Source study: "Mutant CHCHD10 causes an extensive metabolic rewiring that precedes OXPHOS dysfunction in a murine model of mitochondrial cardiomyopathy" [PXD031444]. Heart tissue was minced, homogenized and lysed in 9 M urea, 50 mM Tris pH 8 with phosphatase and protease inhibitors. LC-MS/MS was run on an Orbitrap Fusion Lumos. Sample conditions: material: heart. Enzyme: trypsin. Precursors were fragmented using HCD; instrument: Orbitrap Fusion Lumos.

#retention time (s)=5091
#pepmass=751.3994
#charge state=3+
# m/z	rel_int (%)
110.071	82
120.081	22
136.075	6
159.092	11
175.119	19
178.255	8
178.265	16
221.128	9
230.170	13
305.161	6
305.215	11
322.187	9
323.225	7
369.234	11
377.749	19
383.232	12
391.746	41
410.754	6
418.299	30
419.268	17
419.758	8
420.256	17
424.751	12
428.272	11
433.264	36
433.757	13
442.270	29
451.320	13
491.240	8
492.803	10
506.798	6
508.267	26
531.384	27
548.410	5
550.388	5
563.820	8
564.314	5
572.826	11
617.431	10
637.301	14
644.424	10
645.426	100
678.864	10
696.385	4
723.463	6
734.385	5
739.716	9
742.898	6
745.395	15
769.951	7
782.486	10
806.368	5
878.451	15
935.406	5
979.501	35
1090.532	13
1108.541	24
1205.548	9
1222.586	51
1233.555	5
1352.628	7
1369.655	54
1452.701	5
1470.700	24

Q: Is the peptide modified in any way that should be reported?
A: Yes, specifically a TMTpro tag on the N-terminus.

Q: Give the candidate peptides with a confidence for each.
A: [TMTpro]-LLNHTFNETQIEWFR
Match probability: 99%
Close rivals: n/a

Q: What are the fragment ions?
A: {"110.071": "H immonium", "120.081": "F immonium", "159.092": "W immonium", "175.119": "y1", "305.161": "y2-NH3", "305.215": "whole tag", "322.187": "y2", "383.232": "b4-NH3++", "391.746": "b4++", "418.299": "b1", "433.264": "b5-H2O++", "433.757": "b5-NH3++", "442.270": "b5++", "491.240": "y3-NH3", "506.798": "b6-H2O++", "508.267": "y3", "531.384": "b2", "563.820": "b7-H2O++", "564.314": "b7-NH3++", "572.826": "b7++", "617.431": "a3", "645.426": "b3", "678.864": "b9-H2O++", "742.898": "b10-H2O++", "745.395": "p-H2O+++", "782.486": "b4", "878.451": "y6", "979.501": "y7", "1090.532": "y8-H2O", "1108.541": "y8", "1205.548": "y9-NH3", "1222.586": "y9", "1352.628": "y10-NH3", "1369.655": "y10", "1452.701": "y11-H2O", "1470.700": "y11"}